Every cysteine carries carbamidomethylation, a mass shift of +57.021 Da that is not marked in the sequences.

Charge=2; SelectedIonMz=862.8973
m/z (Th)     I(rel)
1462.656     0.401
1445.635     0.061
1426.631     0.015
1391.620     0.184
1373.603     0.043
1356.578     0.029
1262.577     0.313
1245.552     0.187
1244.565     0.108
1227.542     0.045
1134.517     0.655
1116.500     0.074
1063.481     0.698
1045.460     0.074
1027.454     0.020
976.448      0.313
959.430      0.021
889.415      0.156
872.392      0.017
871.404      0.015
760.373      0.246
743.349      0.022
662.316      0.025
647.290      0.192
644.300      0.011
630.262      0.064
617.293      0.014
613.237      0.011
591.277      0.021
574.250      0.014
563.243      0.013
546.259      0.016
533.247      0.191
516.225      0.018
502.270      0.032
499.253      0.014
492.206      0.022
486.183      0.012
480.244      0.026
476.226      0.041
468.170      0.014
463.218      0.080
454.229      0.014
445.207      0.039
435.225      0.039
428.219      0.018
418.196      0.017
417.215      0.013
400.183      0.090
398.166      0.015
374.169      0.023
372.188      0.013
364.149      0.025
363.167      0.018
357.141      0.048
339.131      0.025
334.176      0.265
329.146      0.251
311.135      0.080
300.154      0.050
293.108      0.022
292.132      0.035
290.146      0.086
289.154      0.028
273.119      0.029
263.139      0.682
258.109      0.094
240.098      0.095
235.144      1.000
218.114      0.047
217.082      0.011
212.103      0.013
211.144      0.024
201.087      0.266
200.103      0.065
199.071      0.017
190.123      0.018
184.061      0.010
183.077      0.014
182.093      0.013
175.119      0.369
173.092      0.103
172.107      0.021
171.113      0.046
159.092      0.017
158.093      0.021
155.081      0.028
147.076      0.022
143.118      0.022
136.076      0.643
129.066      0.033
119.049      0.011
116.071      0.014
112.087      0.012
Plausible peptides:
* YVAEQASSELNGWDR 0.99
Monoisotopic mass: 1723.7802 Da
Precursor mass error: -0.1 ppm
Cleavages seen: 13 of 14
Protein match: Protein disulfide-isomerase (LOC118272081, A0A9R0D8G2)
Location: 467-481
Measured neutral mass: 1723.780 Da
Residues whose order the peaks leave open: Y1-V2
Peak identities: 112.087 -> immonium R-NH3 | 136.076 -> immonium Y | 143.118 -> VA-CO internal | 158.093 -> y1-NH3 | 159.092 -> immonium W | 171.113 -> VA internal | 172.107 -> QA-CO internal | 173.092 -> AE-CO internal | 175.119 -> y1 | 183.077 -> AE-H2O internal | 199.071 -> SE-H2O internal | 200.103 -> QA internal | 201.087 -> AE internal | 217.082 -> SE internal | 235.144 -> a2 | 240.098 -> EQ-H2O internal | 258.109 -> EQ internal | 263.139 -> b2 | 273.119 -> y2-NH3 | 290.146 -> y2 | 300.154 -> VAE internal | 311.135 -> AEQ-H2O internal | 329.146 -> AEQ internal | 334.176 -> b3 | 374.169 -> QASS internal | 400.183 -> AEQA internal | 435.225 -> a4 | 445.207 -> y7²⁺ | 463.218 -> b4 | 476.226 -> y3 | 516.225 -> y4-NH3 | 533.247 -> y4 | 574.250 -> b5-NH3 | 591.277 -> b5 | 630.262 -> y5-NH3 | 644.300 -> b6-H2O | 647.290 -> y5 | 662.316 -> b6 | 743.349 -> y6-NH3 | 760.373 -> y6 | 871.404 -> y7-H2O | 872.392 -> y7-NH3 | 889.415 -> y7 | 959.430 -> y8-NH3 | 976.448 -> y8 | 1045.460 -> y9-H2O | 1063.481 -> y9 | 1116.500 -> y10-H2O | 1134.517 -> y10 | 1244.565 -> y11-H2O | 1245.552 -> y11-NH3 | 1262.577 -> y11 | 1373.603 -> y12-H2O | 1391.620 -> y12 | 1445.635 -> y13-NH3 | 1462.656 -> y13

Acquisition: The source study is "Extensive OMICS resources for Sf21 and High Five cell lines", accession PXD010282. The study's record names Spodoptera frugiperda and Trichoplusia ni. Sample conditions: strain: Sf21; material: cells; extract: tryptic peptides, high pH reversed-phase prefractionated; method: MaxQuant Andromeda peak list, HCD FTMS. Protein digestion was performed with trypsin. Processing: isotope clusters collapsed and converted to charge 1; other peaks left as measured.